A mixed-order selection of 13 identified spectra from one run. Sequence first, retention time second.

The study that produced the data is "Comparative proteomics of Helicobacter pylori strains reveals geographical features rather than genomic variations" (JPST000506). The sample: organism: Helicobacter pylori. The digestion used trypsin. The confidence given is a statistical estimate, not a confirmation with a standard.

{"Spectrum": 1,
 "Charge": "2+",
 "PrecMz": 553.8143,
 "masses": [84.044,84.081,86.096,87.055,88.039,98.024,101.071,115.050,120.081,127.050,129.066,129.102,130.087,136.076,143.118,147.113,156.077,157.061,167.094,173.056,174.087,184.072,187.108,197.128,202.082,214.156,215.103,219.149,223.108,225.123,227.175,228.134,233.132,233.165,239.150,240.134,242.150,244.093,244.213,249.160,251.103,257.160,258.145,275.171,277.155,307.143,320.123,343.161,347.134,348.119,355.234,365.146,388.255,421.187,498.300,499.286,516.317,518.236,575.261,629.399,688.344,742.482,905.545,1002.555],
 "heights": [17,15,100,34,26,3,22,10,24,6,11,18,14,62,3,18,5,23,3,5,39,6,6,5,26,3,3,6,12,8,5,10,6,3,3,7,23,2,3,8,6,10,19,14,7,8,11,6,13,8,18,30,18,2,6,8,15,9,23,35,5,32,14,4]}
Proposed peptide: NSYLLQIQK (confidence 99%)
Ion assignments: y1 = 147.113, y2 = 275.171, y3 = 388.255, y4 = 516.317, y5 = 629.399, y6 = 742.482, y7 = 905.545, b2 = 202.082, b3 = 365.146, y1-H2O = 129.102, y1-NH3 = 130.087, y2-H2O = 257.160, y2-NH3 = 258.145, y4-H2O = 498.300, y4-NH3 = 499.286, b2-H2O = 184.072, b3-H2O = 347.134, b3-NH3 = 348.119, a1 = 87.055, a2 = 174.087, LQ-CO internal = 214.156, SY-CO internal = 223.108, LL internal = 227.175, LQ internal = 242.150, YL-CO internal = 249.160, SY internal = 251.103, YL internal = 277.155, LLQ internal = 355.234, imm Q-NH3 = 84.044, imm K-NH3 = 84.081, imm L/I = 86.096, imm Q = 101.071, imm Y = 136.076
Likely interfering peptide: GDVQDVQLNIGPNC[Carbamidomethyl]K/3 at m/z 552.94, with b2 = 173.056, y2 = 307.143, y3 = 421.187, y4 = 518.236, y5 = 575.261, y6 = 688.344
tR = 24.8 min

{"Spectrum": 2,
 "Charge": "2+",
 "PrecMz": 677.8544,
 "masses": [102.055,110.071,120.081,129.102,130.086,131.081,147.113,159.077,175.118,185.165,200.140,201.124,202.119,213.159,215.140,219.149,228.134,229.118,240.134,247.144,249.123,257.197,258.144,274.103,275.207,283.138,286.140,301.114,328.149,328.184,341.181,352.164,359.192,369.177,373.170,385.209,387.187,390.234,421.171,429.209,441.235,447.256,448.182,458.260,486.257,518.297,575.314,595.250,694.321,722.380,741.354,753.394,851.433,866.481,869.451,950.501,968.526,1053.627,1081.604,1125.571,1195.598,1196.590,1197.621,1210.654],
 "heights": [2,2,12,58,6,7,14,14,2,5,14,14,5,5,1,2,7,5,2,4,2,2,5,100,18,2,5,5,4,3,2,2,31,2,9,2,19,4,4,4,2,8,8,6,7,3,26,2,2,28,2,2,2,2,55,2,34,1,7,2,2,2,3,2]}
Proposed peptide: TGDIVFFGAGDKK (confidence 99%)
Ion assignments: y1 = 147.113, y2 = 275.207, y3 = 390.234, y4 = 447.256, y5 = 518.297, y6 = 575.314, y7 = 722.380, y8 = 869.451, y9 = 968.526, y10 = 1081.604, b2 = 159.077, b3 = 274.103, b4 = 387.187, b5 = 486.257, y1-H2O = 129.102, y1-NH3 = 130.086, y2-H2O = 257.197, y8-H2O = 851.433, y9-H2O = 950.501, b4-H2O = 369.177, a2 = 131.081, a4 = 359.192, a5 = 458.260, IV-CO internal = 185.165, DI-CO internal = 201.124, IV internal = 213.159, VF-CO internal = 219.149, DI internal = 229.118, VF internal = 247.144, GDI internal = 286.140, GAGD internal = 301.114, DIV internal = 328.184, FFG internal = 352.164, GDIV internal = 385.209, imm F = 120.081
tR = 33.5 min

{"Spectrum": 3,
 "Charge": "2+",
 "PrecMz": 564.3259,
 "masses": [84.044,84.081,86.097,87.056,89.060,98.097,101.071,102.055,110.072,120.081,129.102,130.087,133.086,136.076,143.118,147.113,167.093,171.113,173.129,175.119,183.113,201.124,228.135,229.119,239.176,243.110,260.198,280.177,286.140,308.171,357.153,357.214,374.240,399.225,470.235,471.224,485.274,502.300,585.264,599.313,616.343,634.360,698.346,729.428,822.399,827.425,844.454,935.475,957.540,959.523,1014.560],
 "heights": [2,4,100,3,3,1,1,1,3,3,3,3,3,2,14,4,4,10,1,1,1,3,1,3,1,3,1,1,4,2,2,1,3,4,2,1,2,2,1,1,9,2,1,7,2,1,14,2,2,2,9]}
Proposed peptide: IGIDINQNLK (confidence 99%)
Ion assignments: y1 = 147.113, y2 = 260.198, y3 = 374.240, y4 = 502.300, y5 = 616.343, y6 = 729.428, y7 = 844.454, y8 = 957.540, y9 = 1014.560, b2 = 171.113, b4 = 399.225, y1-H2O = 129.102, y1-NH3 = 130.087, y3-NH3 = 357.214, y4-NH3 = 485.274, y5-NH3 = 599.313, y7-NH3 = 827.425, a2 = 143.118, ID-CO internal = 201.124, IN internal = 228.135, ID internal = 229.119, NQ internal = 243.110, GID internal = 286.140, NQN internal = 357.153, INQN internal = 470.235, DINQ internal = 471.224, imm Q-NH3 = 84.044, imm K-NH3 = 84.081, imm L/I = 86.097, imm N = 87.056, imm Q = 101.071
tR = 29.6 min

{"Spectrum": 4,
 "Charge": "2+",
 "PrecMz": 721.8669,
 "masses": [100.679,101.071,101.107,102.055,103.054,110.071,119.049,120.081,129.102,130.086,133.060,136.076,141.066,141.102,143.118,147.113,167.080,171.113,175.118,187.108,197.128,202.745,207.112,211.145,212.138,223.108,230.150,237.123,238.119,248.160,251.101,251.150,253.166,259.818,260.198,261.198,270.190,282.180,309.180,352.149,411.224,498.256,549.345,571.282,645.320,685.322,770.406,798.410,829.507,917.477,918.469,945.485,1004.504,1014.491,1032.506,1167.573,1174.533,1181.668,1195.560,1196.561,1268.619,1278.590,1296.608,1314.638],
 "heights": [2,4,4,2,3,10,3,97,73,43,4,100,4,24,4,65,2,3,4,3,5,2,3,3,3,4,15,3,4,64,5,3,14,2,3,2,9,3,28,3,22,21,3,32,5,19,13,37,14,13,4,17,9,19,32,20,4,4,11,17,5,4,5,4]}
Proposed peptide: IRGEDNLFSYTK (confidence 99%)
Ion assignments: y1 = 147.113, y2 = 248.160, y3 = 411.224, y4 = 498.256, y5 = 645.320, b2 = 270.190, b5 = 571.282, b6 = 685.322, b7 = 798.410, b8 = 945.485, b9 = 1032.506, b10 = 1195.560, b11 = 1296.608, y1-H2O = 129.102, y1-NH3 = 130.086, y2-H2O = 230.150, b2-NH3 = 253.166, b9-H2O = 1014.491, b11-H2O = 1278.590, a8 = 917.477, a10 = 1167.573, a11 = 1268.619, SY-CO internal = 223.108, SY internal = 251.101, SYT internal = 352.149, imm K = 101.107, imm E = 102.055, imm F = 120.081, imm Y = 136.076, b10 13C = 1196.561
tR = 14.8 min

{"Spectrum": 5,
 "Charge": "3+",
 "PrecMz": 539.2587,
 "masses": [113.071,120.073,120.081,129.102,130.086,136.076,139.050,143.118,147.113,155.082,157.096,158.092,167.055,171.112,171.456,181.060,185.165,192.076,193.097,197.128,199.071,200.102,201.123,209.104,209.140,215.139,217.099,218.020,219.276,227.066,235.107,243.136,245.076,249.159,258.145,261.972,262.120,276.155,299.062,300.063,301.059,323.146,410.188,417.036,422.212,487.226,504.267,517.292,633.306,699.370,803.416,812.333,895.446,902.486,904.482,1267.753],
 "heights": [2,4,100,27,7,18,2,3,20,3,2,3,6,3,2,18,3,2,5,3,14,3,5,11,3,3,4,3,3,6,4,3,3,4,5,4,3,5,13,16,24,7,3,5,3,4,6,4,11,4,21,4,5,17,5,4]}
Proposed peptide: EDFNAHVGLEDLEK (confidence 99%)
Ion assignments: y1 = 147.113, y2 = 276.155, y4 = 504.267, y5 = 633.306, y7 = 803.416, y8 = 902.486, b2 = 245.076, y1-H2O = 129.102, y1-NH3 = 130.086, y2-H2O = 258.145, b2-H2O = 227.066, GL-CO internal = 143.118, VG internal = 157.096, GL internal = 171.112, AH internal = 209.104, LE-CO internal = 215.139, LE internal = 243.136, FN internal = 262.120, NAH internal = 323.146, NAHV internal = 422.212, imm F = 120.081
tR = 65.8 min

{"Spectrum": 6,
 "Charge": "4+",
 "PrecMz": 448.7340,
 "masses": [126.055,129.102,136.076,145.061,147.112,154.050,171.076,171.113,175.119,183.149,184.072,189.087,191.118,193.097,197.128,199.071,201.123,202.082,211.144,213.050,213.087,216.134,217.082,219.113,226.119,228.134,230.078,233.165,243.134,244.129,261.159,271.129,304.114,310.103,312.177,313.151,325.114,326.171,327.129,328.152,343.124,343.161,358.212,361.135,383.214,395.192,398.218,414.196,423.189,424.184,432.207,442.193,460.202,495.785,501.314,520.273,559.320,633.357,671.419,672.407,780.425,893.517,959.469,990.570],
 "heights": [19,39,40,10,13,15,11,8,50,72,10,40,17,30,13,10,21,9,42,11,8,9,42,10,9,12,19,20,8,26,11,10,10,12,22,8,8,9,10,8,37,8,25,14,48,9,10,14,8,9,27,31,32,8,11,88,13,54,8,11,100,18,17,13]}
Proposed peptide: SESGVINDPIFIHAHR (confidence 99%)
Ion assignments: y1 = 175.119, y2 = 312.177, y3 = 383.214, y4 = 520.273, y5 = 633.357, y6 = 780.425, y7 = 893.517, y8 = 990.570, y8^2 = 495.785, b2 = 217.082, b3 = 304.114, b4 = 361.135, b5 = 460.202, b2-H2O = 199.071, b4-H2O = 343.124, b5-H2O = 442.193, a2 = 189.087, a5 = 432.207, SG internal = 145.061, PI-CO internal = 183.149, ND-CO internal = 202.082, PI internal = 211.144, DP internal = 213.087, SGV-H2O internal = 226.119, IN internal = 228.134, ND internal = 230.078, IF-CO internal = 233.165, SGV internal = 244.129, IF internal = 261.159, DPI internal = 326.171, NDP internal = 327.129, IND internal = 343.161, PIF internal = 358.212, FIH internal = 398.218
tR = 25.3 min

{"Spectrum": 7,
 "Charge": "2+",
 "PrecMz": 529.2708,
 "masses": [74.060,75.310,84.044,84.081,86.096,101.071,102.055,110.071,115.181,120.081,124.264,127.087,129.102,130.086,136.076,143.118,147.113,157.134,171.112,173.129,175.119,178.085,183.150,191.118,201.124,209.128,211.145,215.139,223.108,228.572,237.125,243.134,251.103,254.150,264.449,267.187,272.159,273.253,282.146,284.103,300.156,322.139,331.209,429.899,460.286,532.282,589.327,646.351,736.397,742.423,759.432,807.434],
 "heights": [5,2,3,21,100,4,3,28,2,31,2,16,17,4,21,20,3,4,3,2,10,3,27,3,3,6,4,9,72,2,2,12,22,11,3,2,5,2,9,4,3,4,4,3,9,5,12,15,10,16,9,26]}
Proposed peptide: SYAFETALR (confidence 98%)
Ion assignments: y1 = 175.119, y4 = 460.286, y5 = 589.327, y6 = 736.397, y7 = 807.434, b2 = 251.103, b3 = 322.139, a2 = 223.108, imm T = 74.060, imm E-H2O = 84.044, imm L/I = 86.096, imm E = 102.055, imm F = 120.081, imm Y = 136.076
tR = 40.0 min

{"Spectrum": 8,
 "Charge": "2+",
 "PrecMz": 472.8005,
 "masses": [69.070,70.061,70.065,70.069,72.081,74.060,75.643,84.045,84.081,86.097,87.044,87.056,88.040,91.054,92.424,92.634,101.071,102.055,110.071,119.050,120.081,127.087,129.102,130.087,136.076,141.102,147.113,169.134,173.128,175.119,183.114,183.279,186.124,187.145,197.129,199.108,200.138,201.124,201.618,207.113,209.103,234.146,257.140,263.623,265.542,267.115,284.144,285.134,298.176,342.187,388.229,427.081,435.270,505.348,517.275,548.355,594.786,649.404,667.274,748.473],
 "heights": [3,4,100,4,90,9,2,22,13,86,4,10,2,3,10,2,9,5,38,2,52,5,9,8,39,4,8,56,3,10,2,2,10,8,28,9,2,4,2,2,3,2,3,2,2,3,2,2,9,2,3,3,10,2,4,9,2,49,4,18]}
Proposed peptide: VPVTILFR (confidence 95%)
Ion assignments: y1 = 175.119, y3 = 435.270, y4 = 548.355, y5 = 649.404, y6 = 748.473, b2 = 197.129, a2 = 169.134, VT-CO internal = 173.128, VT-H2O internal = 183.114, VT internal = 201.124, PVT internal = 298.176, imm P = 70.065, imm V = 72.081, imm T = 74.060, imm L/I = 86.097, imm F = 120.081
tR = 88.5 min

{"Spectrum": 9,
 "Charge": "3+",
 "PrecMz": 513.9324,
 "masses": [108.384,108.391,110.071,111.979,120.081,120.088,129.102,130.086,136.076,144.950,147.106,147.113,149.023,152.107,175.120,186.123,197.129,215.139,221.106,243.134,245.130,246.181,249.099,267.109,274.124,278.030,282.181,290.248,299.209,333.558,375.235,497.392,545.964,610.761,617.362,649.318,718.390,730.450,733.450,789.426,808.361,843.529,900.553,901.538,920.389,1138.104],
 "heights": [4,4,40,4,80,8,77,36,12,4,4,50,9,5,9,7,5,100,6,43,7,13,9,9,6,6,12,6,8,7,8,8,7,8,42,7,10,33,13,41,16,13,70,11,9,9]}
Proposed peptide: LELEEHANNPFVK (confidence 99%)
Ion assignments: y1 = 147.113, y2 = 246.181, y3^2 = 197.129, y6 = 718.390, y7 = 789.426, b2 = 243.134, y1-H2O = 129.102, y1-NH3 = 130.086, a2 = 215.139, PF internal = 245.130, EH-H2O internal = 249.099, EH internal = 267.109, imm H = 110.071, imm F = 120.081
Likely interfering peptide: KGLLLELSR/2 at m/z 514.83, with y1 = 175.120, b2 = 186.123, b3 = 299.209, y3 = 375.235, y5 = 617.362, y6 = 730.450, y7 = 843.529, y8 = 900.553
tR = 30.7 min

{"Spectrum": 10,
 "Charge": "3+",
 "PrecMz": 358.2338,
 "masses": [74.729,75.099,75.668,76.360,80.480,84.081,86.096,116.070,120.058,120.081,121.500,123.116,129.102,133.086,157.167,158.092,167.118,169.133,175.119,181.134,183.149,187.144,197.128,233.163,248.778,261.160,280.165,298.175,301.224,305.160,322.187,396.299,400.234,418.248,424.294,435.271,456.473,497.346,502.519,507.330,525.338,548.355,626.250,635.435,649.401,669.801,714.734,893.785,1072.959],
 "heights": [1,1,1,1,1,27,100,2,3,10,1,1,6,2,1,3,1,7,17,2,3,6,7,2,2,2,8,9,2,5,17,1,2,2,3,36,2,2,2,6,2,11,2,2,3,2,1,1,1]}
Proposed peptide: KVPVTILFR (confidence 99%)
Ion assignments: y1 = 175.119, y2 = 322.187, y3 = 435.271, y4 = 548.355, y5 = 649.401, b4 = 424.294, b5 = 525.338, y1-NH3 = 158.092, y2-NH3 = 305.160, y3-NH3 = 418.248, b5-H2O = 507.330, a4 = 396.299, a5 = 497.346, VP-CO internal = 169.133, VP internal = 197.128, LF-CO internal = 233.163, LF internal = 261.160, PVT-H2O internal = 280.165, PVT internal = 298.175, imm K-NH3 = 84.081, imm L/I = 86.096, imm F = 120.081
tR = 41.8 min

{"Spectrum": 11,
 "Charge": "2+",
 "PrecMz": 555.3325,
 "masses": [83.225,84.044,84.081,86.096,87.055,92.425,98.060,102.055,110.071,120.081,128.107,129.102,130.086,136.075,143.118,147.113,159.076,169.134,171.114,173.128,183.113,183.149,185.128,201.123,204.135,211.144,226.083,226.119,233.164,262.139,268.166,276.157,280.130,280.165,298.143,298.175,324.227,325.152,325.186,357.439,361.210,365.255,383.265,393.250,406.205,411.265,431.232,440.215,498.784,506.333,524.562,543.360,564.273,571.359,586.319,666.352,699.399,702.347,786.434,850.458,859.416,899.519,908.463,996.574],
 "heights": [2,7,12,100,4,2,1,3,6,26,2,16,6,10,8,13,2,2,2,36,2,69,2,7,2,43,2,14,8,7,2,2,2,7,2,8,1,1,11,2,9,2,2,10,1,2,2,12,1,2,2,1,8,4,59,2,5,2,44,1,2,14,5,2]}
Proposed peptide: LPISIPQVDK (confidence 99%)
Ion assignments: y1 = 147.113, y2 = 262.139, y3 = 361.210, y5 = 586.319, y6 = 699.399, y7 = 786.434, y8 = 899.519, y9 = 996.574, y9^2 = 498.784, b2 = 211.144, b3 = 324.227, b4 = 411.265, y1-H2O = 129.102, y1-NH3 = 130.086, b4-H2O = 393.250, b5-H2O = 506.333, a2 = 183.149, a4 = 383.265, IS-CO internal = 173.128, IS-H2O internal = 183.113, IS internal = 201.123, PQ internal = 226.119, PIS-H2O internal = 280.165, PIS internal = 298.175, PQV internal = 325.186, PQVD internal = 440.215, imm Q-NH3 = 84.044, imm K-NH3 = 84.081, imm L/I = 86.096
tR = 62.5 min

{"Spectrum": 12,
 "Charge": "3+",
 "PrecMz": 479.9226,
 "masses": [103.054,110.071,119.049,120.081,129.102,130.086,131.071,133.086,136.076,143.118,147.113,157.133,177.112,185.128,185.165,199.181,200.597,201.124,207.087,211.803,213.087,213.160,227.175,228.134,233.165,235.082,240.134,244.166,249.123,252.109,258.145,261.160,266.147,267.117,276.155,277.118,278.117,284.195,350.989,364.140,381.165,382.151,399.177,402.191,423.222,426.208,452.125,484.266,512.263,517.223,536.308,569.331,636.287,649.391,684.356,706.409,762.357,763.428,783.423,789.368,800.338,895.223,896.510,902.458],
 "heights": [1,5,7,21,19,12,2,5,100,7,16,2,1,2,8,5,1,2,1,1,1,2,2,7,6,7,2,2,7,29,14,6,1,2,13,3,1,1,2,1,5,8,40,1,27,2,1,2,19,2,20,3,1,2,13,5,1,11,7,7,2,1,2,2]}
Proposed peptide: NHFIYGGLIFEK (confidence 99%)
Ion assignments: y1 = 147.113, y2 = 276.155, y3 = 423.222, y4 = 536.308, y5 = 649.391, y6 = 706.409, y7 = 763.428, b2 = 252.109, b3 = 399.177, b4 = 512.263, b7 = 789.368, b8 = 902.458, y1-H2O = 129.102, y1-NH3 = 130.086, y2-H2O = 258.145, b2-NH3 = 235.082, b3-H2O = 381.165, b3-NH3 = 382.151, a4 = 484.266, LI-CO internal = 199.181, LI internal = 227.175, GGL internal = 228.134, FI-CO internal = 233.165, FE-CO internal = 249.123, FI internal = 261.160, FE internal = 277.118, GLI internal = 284.195, imm H = 110.071, imm F = 120.081, imm Y = 136.076
tR = 105.0 min

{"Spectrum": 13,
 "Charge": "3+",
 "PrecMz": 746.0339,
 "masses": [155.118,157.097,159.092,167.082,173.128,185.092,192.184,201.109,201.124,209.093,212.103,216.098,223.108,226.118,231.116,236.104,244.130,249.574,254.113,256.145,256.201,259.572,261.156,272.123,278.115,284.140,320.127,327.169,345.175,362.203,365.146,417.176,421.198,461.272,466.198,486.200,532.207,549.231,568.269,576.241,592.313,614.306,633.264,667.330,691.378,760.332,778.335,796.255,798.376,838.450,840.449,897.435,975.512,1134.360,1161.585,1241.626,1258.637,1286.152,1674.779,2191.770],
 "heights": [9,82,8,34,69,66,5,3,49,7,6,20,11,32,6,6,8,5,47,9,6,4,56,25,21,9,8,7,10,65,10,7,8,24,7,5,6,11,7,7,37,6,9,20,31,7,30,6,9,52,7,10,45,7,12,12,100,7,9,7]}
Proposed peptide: LSPSSYNTQPWHFVMVTNK (confidence 99%)
Ion assignments: y2 = 261.156, y3 = 362.203, y4 = 461.272, y5 = 592.313, y6 = 691.378, y7 = 838.450, y8 = 975.512, y9 = 1161.585, y10 = 1258.637, b2 = 201.124, y2-NH3 = 244.130, y3-NH3 = 345.175, y10-NH3 = 1241.626, a2 = 173.128, SP-CO internal = 157.097, SP-H2O internal = 167.082, SP internal = 185.092, NT internal = 216.098, QP internal = 226.118, VM internal = 231.116, SPS-H2O internal = 254.113, PW-CO internal = 256.145, SPS internal = 272.123, YN internal = 278.115, PW internal = 284.140, TQP internal = 327.169, SYN internal = 365.146, PWH internal = 421.198, PSSYN internal = 549.231, PWHF internal = 568.269, PWHFV internal = 667.330, PWHFVM internal = 798.376, imm W = 159.092
tR = 116.7 min